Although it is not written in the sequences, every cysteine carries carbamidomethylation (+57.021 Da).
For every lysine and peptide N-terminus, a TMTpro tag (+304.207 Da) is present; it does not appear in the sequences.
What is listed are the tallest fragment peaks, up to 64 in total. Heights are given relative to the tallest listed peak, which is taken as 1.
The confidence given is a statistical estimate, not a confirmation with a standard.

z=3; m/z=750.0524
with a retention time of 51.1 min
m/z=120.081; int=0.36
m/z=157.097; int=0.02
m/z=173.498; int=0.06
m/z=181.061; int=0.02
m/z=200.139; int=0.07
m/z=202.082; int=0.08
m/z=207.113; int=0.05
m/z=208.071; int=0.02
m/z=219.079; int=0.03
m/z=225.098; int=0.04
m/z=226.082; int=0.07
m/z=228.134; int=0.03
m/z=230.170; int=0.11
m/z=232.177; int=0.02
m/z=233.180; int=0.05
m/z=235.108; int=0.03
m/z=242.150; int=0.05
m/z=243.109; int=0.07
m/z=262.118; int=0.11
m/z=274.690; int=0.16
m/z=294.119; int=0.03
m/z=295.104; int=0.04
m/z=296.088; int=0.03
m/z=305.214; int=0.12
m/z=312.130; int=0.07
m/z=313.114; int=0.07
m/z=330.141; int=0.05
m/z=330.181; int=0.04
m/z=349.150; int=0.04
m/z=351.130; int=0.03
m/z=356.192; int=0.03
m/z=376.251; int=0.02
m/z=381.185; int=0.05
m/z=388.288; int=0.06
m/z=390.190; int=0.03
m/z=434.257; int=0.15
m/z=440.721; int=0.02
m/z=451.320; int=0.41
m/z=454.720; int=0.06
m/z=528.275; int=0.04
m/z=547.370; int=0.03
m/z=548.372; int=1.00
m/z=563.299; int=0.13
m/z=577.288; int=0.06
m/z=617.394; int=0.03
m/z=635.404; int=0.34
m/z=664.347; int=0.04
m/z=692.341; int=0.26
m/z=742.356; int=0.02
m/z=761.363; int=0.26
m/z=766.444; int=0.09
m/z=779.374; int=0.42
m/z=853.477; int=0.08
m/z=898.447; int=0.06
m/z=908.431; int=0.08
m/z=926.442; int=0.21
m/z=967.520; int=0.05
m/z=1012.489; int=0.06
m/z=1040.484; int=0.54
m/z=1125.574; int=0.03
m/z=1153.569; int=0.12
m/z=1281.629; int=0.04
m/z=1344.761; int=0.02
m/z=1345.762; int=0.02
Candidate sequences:
* EEESFNIQNSMSPK - 0.99
Theoretical neutral mass: 2247.1338 Da | Precursor error: +0.7 ppm | Backbone bonds with an ion: 13 of 13 | Protein match: Chondroitin sulfate proteoglycan 5 (Cspg5, Q9ERQ6) | Taxon: Rattus norvegicus | Measured neutral mass: 2247.135 Da
Ions assigned:
451.320,y1
548.372,y2
274.690,y2²⁺
635.404,y3
766.444,y4
853.477,y5
967.520,y6
434.257,b1
563.299,b2
692.341,b3
779.374,b4
926.442,b5
1040.484,b6
1153.569,b7
1281.629,b8
617.394,y3-H2O
761.363,b4-H2O
908.431,b5-H2O
664.347,a3
898.447,a5
1012.489,a6
1125.574,a7
200.139,int. NI-CO
202.082,int. NS
207.113,int. SF-CO
219.079,int. SM
228.134,int. NI
235.108,int. SF
242.150,int. IQ
243.109,int. QN
262.118,int. FN
312.130,int. QNS-H2O
330.141,int. QNS
349.150,int. SFN
356.192,int. NIQ
120.081,F immonium
305.214,tag ion

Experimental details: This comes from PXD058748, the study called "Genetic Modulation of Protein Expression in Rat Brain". Taxon: Rattus norvegicus. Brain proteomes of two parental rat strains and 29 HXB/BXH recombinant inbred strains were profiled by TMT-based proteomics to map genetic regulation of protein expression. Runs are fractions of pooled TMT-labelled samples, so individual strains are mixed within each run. Conditions of this sample: material: whole brain. The protease here was trypsin. Fragmentation by HCD; spectra measured on Orbitrap Fusion.